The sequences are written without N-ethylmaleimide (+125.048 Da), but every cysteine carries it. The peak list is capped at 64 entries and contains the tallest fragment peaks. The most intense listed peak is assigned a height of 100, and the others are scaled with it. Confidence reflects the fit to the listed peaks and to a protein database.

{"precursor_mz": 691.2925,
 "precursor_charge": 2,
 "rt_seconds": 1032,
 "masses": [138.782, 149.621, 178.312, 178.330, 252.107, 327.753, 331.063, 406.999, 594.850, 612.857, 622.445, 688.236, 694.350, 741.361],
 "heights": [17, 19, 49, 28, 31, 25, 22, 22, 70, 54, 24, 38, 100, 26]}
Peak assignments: 688.236 [b5]; 694.350 [y6]
Candidate sequences:
* MDFYMTSFDPK	60%

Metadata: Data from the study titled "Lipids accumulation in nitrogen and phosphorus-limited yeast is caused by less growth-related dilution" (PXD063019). The study covers Yarrowia lipolytica and Rhodotorula toruloides. The protease used was trypsin. MS2 fragmentation method: HCD.